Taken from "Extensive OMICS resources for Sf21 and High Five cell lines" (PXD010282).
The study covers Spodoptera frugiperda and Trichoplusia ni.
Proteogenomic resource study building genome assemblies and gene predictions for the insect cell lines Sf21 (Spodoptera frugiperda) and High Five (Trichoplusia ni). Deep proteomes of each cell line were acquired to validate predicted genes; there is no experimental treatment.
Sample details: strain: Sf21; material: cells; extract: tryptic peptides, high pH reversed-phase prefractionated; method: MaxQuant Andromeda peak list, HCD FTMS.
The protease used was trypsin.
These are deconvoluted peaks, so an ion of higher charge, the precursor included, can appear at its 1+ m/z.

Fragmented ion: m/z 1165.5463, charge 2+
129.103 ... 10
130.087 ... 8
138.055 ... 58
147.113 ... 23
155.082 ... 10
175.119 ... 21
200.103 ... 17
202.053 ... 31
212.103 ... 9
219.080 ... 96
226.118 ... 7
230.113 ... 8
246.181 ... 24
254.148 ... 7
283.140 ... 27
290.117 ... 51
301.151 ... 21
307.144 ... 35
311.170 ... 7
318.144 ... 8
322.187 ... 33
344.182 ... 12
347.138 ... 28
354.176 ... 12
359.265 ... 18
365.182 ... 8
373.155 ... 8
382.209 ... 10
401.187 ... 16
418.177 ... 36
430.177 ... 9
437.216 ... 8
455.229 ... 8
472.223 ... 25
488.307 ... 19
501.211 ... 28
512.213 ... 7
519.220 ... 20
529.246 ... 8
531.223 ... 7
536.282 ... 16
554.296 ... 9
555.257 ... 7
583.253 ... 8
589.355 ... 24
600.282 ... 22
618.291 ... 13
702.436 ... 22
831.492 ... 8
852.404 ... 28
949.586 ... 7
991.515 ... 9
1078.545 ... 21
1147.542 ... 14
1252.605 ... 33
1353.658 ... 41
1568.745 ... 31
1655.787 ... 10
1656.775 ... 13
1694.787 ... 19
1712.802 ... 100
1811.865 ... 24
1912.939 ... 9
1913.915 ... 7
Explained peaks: 147.113: y1 +K | 246.181: y2 +V | 359.265: y3 +I | 488.307: y4 +E | 589.355: y5 +T | 702.436: y6 +L | 991.515: y8 +C[Carbamidomethyl]E | 1078.545: y9 +S | 1252.605: y11 +SS | 1353.658: y12 +T | 1568.745: y14 +SQ | 1655.787: y15 +S | 1712.802: y16 +G | 1811.865: y17 +V | 219.080: b2 +AM[Oxidation] | 290.117: b3 +A | 418.177: b4 +Q | 519.220: b5 +T | 618.291: b6 +V | 129.103: y1-H2O | 130.087: y1-NH3 | 1694.787: y16-H2O | 155.082: b2-CH4SO | 226.118: b3-CH4SO | 354.176: b4-CH4SO | 501.211: b5-H2O | 554.296: b6-CH4SO | 600.282: b6-H2O | 200.103: internal AQ | 212.103: internal QT-H2O | 230.113: internal QT | 283.140: internal AQT-H2O | 301.151: internal AQT | 344.182: internal ELT | 347.138: internal M[Oxidation]AQ
Candidates:
1. AM[Oxidation]AQTVGSSQTSSSC[Carbamidomethyl]ELTEIVK 0.99
Formula: C93H160N26O39S2 | Precursor mass error: +0.1 ppm | Bonds covered: 17 of 21 | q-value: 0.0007 | From protein: Uncharacterized protein LOC118262358 (LOC118262358, A0A9R0DUM2) | Position in protein: 568-589 | Organism: Spodoptera frugiperda | Neutral mass: 2329.078 Da | Stretches of unproven order: A1-M2, S9-Q10, C15-E16